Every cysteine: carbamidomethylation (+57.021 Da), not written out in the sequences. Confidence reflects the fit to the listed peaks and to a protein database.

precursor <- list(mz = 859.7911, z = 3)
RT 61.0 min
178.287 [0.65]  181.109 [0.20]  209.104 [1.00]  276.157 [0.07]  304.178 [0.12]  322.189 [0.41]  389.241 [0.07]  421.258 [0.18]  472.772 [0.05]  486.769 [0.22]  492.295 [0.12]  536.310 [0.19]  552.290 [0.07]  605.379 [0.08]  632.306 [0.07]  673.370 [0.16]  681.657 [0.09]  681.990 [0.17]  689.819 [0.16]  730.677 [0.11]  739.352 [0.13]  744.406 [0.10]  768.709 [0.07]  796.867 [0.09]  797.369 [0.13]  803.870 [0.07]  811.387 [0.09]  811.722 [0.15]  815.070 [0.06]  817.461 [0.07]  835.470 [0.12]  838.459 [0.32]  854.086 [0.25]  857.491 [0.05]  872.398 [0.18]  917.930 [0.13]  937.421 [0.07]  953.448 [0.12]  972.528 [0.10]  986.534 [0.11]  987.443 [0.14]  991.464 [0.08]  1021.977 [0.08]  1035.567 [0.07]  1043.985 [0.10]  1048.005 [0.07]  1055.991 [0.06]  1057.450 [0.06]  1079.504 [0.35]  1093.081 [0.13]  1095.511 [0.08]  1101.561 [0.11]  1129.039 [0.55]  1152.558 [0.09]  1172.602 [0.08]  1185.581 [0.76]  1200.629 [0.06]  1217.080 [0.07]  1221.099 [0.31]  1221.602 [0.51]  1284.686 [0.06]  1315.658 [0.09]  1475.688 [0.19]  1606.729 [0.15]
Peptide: unknown
Measured neutral mass: 2576.351 Da

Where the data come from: In terms of species, the sample is from Escherichia coli. Conditions of this sample: fraction: peptide SEC fraction 7. Proteins were cut into peptides with trypsin. Spectra from Orbitrap Fusion Lumos, fragmentation method HCD.